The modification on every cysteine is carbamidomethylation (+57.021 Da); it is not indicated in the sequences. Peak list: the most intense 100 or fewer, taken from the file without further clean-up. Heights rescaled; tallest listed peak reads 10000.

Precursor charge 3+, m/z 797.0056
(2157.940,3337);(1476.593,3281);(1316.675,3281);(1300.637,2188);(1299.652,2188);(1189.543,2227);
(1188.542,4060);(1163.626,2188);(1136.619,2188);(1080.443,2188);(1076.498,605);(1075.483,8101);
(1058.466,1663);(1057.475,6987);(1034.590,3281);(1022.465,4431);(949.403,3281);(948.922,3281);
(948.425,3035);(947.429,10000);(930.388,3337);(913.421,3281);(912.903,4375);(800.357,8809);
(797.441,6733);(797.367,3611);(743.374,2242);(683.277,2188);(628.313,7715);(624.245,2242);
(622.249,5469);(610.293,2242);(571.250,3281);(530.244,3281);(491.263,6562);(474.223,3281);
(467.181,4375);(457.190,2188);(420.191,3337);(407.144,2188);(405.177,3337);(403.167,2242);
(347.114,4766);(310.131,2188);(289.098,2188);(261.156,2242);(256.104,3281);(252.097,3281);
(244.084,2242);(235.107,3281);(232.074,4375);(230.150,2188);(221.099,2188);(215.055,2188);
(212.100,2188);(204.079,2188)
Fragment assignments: y5 628.31, y7 800.36, y8 947.43, y8²⁺ 474.22, y9 1075.48, y10 1188.54, y15²⁺ 912.90, y18 2157.94, b2 232.07, y2-H2O 230.15, y5-H2O 610.29, y8-NH3 930.39, y9-H2O 1057.48, a2 204.08, internal QC 289.10, internal AGYQ 420.19, internal QCQI 530.24, y8 13C 948.43, y10 13C 1189.54
Possible peptides:
- ACDFAGYQCQIQFGDHNETK [90%]
Monoisotopic mass: 2387.9899 Da | Error: +2.1 ppm | Matched intensity: 43% | Bonds covered: 7 of 19 | Neutral mass: 2387.995 Da | Order not shown by the fragments: A1-C2, D3-A5, G6-Q10, G14-D15, H16-K20

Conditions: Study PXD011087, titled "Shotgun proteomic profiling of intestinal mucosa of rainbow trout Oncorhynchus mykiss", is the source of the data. Origin (species): Oncorhynchus mykiss. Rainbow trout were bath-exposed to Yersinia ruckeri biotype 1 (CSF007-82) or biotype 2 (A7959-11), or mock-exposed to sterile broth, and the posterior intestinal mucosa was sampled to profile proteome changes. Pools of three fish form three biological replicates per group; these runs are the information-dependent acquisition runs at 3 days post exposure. Protein cleavage by trypsin. Recorded on TripleTOF 5600.